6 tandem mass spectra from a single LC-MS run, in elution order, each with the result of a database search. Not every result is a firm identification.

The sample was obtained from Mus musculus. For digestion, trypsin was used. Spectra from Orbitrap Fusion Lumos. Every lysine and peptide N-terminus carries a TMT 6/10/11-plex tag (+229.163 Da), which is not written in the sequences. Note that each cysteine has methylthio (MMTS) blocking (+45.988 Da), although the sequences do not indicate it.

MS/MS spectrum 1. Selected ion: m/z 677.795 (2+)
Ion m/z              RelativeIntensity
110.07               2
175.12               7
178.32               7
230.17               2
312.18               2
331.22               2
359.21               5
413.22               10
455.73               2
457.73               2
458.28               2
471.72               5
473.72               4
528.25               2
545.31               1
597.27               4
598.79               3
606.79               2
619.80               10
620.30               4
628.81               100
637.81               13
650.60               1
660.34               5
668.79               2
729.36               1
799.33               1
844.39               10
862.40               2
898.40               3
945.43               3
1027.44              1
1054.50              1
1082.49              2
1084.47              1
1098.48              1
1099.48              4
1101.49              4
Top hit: EVSDS(+79.97)DTHR
Posterior probability: 0.99
Peak labels: Imm-H = 110.07 | y1 = 175.12 | intact tag = 230.17 | y2 = 312.18 | a1 = 331.22 | b1 = 359.21 | y3 = 413.22 | b2 = 458.28 | y4 = 528.25 | b3 = 545.31 | y5-98 = 597.27 | prec-98^2+ = 628.81 | b4 = 660.34 | prec-18^2+ = 668.79 | b5-98 = 729.36 | y7-98 = 799.33 | b6-98 = 844.39 | y8-98 = 898.40 | b7-98 = 945.43 | b8-98 = 1082.49

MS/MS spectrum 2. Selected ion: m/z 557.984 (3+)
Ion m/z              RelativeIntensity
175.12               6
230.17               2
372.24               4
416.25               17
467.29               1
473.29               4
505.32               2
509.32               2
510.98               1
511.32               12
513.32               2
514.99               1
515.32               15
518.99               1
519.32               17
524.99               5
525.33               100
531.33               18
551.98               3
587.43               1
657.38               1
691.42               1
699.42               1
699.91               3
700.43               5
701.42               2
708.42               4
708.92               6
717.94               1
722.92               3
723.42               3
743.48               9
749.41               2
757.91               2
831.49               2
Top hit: KSS(+79.97)PSKDR
Posterior probability: 0.80
Other possibilities: KS(+79.97)SPSKDR, 0.10
Positional isomers that this scan does not fully resolve.
Peak labels (first sequence): y1 = 175.12 | intact tag = 230.17 | b3-98^2+ = 372.24 | y5^2+ = 416.25 | internal KD = 473.29 | prec-98^3+ = 525.33 | prec-18^3+ = 551.98 | b1 = 587.43 | internal PSKD = 657.38 | b7-98^2+ = 700.43 | b3-98 = 743.48 | b7^2+ = 749.41 | y5 = 831.49

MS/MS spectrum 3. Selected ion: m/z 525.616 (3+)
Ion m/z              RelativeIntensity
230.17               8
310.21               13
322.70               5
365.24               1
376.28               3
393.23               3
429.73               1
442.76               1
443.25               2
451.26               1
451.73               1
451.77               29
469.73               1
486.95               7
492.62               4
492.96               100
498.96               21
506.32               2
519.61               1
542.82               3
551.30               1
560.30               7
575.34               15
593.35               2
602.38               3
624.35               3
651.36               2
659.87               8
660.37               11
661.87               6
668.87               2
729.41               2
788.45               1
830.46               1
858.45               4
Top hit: YLS(+79.97)PGESRK
Posterior probability: 0.99
Peak labels: intact tag = 230.17 | y3^2+ = 310.21 | a1 = 365.24 | y1 = 376.28 | b1 = 393.23 | y6-18^2+ = 442.76 | y6-17^2+ = 443.25 | y6^2+ = 451.77 | prec-98^3+ = 492.96 | b2 = 506.32 | prec-18^3+ = 519.61 | y8-98^2+ = 542.82 | b8-98^2+ = 551.30 | b3-98 = 575.34 | y3-17 = 602.38 | b5-98 = 729.41 | y5-17 = 788.45 | b6-98 = 858.45

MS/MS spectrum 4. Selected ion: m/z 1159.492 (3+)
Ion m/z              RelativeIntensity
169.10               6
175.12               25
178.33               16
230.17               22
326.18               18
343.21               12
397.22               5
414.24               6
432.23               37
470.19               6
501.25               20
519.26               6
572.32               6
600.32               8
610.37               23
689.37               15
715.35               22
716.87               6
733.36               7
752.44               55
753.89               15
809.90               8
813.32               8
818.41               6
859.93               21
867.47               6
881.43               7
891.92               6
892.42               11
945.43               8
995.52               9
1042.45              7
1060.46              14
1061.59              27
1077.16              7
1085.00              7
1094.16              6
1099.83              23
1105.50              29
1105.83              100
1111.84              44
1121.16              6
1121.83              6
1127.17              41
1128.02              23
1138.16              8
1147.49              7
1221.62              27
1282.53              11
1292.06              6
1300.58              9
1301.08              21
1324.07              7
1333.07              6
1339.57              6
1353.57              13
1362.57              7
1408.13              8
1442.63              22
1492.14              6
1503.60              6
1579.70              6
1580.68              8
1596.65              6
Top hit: SDSVDT(+79.97)EDSGYGGDM(+15.99)EERPEQDAAPVAPAR
Posterior probability: 0.45
Other possibilities: SDS(+79.97)VDTEDSGYGGDM(+15.99)EERPEQDAAPVAPAR, 0.45
Positional isomers that this scan does not fully resolve.
Peak labels (first sequence): y1 = 175.12 | intact tag = 230.17 | y3-17 = 326.18 | y3 = 343.21 | y4-17 = 397.22 | y4 = 414.24 | b2 = 432.23 | internal PEQD = 470.19 | b3-18 = 501.25 | b3 = 519.26 | b4-18 = 600.32 | y6 = 610.37 | y13^2+ = 689.37 | b5-18 = 715.35 | b5 = 733.36 | y8 = 752.44 | y14^2+ = 753.89 | y15^2+ = 818.41 | y16-64^2+ = 859.93 | y9 = 867.47 | y16^2+ = 891.92 | y16^2+ isotope = 892.42 | b7-98 = 945.43 | y10 = 995.52 | b8-98 = 1060.46 | prec-64^3+ = 1138.16 | b9-98 = 1147.49 | y12 = 1221.62 | b14-98 = 1596.65

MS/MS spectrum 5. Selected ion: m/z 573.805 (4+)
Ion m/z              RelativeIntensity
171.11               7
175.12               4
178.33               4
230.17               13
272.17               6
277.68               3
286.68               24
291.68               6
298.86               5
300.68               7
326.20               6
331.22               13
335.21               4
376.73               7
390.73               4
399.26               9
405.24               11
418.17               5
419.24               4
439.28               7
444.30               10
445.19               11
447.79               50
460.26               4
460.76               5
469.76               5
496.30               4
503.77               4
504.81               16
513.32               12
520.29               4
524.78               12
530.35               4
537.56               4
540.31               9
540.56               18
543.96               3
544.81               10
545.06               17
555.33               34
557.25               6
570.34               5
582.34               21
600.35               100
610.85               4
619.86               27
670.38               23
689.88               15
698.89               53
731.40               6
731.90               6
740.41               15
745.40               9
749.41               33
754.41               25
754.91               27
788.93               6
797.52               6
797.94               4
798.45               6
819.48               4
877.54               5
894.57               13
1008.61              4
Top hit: TLS(+79.97)SPTGTETNPPKAPR
Posterior probability: 0.60
Other possibilities: TLSS(+79.97)PTGTETNPPKAPR, 0.40
Positional isomers that this scan does not fully resolve.
Peak labels (first sequence): y1 = 175.12 | intact tag = 230.17 | y2 = 272.17 | y6^3+ = 298.86 | b1 = 331.22 | y5^2+ = 399.26 | y6-17^2+ = 439.28 | b2 = 444.30 | y6^2+ = 447.79 | y7-17^2+ = 496.30 | y7^2+ = 504.81 | b3-98 = 513.32 | y8^2+ = 555.33 | b4-98 = 600.35 | y9-18^2+ = 610.85 | y9^2+ = 619.86 | y10^2+ = 670.38 | y11-18^2+ = 689.88 | y11^2+ = 698.89 | y12-18^2+ = 740.41 | y12^2+ = 749.41 | y13-18^2+ = 788.93 | y5 = 797.52 | y13^2+ = 797.94 | b6-98 = 798.45 | y6-17 = 877.54 | y6 = 894.57 | y7 = 1008.61

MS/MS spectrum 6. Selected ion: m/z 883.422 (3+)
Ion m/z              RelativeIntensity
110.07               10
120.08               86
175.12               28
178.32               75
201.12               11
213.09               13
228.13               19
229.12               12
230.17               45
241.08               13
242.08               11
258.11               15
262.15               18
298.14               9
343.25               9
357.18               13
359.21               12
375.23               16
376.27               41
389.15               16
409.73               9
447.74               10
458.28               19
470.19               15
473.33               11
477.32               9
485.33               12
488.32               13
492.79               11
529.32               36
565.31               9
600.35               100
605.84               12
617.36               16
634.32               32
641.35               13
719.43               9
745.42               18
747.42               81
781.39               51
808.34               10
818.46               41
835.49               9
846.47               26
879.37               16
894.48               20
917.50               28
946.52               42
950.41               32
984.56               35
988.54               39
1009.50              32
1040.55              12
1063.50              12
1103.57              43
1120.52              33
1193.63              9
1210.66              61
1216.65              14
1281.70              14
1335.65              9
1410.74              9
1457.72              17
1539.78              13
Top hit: LAACFLDSM(+15.99)ATLGLAAY(+79.97)GYGIR
Posterior probability: 0.90
Other possibilities: LAACFLDSM(+15.99)ATLGLAAYGY(+79.97)GIR, 0.10
Positional isomers that this scan does not fully resolve.
Peak labels (first sequence): Imm-F = 120.08 | y1 = 175.12 | intact tag = 230.17 | b1 = 343.25 | b3 = 485.33 | y5 = 565.31 | b4 = 634.32 | b5 = 781.39 | y6 = 808.34 | y7 = 879.37 | b6 = 894.48 | y8 = 950.41 | b7 = 1009.50 | y9 = 1063.50 | y10 = 1120.52